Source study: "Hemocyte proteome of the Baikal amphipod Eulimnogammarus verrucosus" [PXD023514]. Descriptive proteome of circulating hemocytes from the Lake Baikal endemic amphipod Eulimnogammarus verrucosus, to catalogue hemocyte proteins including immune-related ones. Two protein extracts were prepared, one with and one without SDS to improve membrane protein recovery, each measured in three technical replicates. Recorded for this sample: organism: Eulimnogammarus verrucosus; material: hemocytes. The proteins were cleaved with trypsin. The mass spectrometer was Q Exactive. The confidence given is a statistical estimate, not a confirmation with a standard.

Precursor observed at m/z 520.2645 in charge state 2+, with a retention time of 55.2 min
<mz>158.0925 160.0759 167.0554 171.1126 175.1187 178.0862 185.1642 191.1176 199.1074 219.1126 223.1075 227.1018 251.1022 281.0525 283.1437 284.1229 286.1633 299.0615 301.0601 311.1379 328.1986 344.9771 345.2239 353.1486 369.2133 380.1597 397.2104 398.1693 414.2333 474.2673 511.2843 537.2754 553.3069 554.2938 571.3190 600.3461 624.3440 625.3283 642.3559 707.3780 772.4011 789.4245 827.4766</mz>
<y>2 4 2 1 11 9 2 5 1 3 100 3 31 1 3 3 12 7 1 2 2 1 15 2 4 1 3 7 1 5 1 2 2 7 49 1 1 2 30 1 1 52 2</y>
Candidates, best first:
1. SYFAPEGIR - 0.99
Mods: none; Elemental formula: C48H70N12O14; Mass error: +1.0 ppm; Explained intensity: 89%; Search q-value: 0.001; Observed mass: 1038.514 Da; Stretches of unproven order: S1-Y2, G7-I8
Labelled peaks: a2 = 223.1075, y7 = 789.4245, y5 = 571.3190, b2 = 251.1022, y6 = 642.3559, y3 = 345.2239, y5++ = 286.1633, y1 = 175.1187, y5-NH3 = 554.2938, b3 = 398.1693, int FA-CO = 191.1176, y4 = 474.2673, int PE = 227.1018, int PEG = 284.1229, int FA = 219.1126, int PEGI = 397.2104, int YF-CO = 283.1437, y5-H2O = 553.3069, y1-NH3 = 158.0925, y6-NH3 = 625.3283, y3-NH3 = 328.1986, int YF = 311.1379, int PE-CO = 199.1074, y7-NH3 = 772.4011, b3-H2O = 380.1597, y6-H2O = 624.3440, int GI = 171.1126